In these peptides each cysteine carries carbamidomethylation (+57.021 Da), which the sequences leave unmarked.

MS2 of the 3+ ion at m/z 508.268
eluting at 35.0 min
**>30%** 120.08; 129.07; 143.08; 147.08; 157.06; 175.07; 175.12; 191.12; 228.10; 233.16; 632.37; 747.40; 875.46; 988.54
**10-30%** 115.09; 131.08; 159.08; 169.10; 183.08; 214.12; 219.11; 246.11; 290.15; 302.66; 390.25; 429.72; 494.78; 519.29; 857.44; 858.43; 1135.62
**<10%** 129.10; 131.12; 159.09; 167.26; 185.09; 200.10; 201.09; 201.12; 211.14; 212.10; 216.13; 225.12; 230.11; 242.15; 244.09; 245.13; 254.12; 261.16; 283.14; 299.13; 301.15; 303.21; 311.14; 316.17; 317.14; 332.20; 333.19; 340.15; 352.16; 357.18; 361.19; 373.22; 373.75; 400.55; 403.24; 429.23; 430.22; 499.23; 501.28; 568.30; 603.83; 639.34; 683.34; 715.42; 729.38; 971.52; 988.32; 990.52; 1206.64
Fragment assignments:
mz,ion
175.12,y1
303.21,y2
390.25,y3
519.29,y4
632.37,y5
747.40,y6
875.46,y7
988.54,y8
494.78,y8^2
1135.62,y9
568.30,y9^2
1206.64,y10
603.83,y10^2
639.34,y11^2
175.07,b2
246.11,b3
317.14,b4
373.22,y3-17
501.28,y4-18
857.44,y7-18
858.43,y7-17
429.23,y7-18^2
429.72,y7-17^2
971.52,y8-17
157.06,b2-18
228.10,b3-18
299.13,b4-18
147.08,a2
115.09,internal AA-28
131.08,internal SA-28
143.08,internal AA
159.08,internal SA
191.12,internal AF-28
212.10,internal SAA-18
214.12,internal AAA
216.13,internal SK
219.11,internal AF
230.11,internal SAA
233.16,internal FL-28
242.15,internal LQ
244.09,internal QD
261.16,internal FL
290.15,internal AAF
301.15,internal SAAA
332.20,internal AFL
357.18,internal LQD
361.19,internal AAAF
403.24,internal AAFL
120.08,immonium F
Peptide: SSAAAFLQDLESKR
Conf.: 0.99
Mods: none; Calculated mass: 1521.7787 Da; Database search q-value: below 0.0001; Protein: Actin modulator protein (EmuJ_000882500, A0A068Y8T5); Residues: 262-275; Species: Echinococcus multilocularis; Precursor neutral mass: 1521.782 Da; Residues whose order the peaks leave open: none

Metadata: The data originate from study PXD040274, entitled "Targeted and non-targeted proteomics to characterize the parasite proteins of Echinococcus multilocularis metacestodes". The sample was obtained from Echinococcus multilocularis. Sample conditions: material: metacestode vesicle tissue; method: nanoLC C18, Q Exactive, data-dependent label-free. Digestion enzyme: trypsin. Fragmentation = HCD.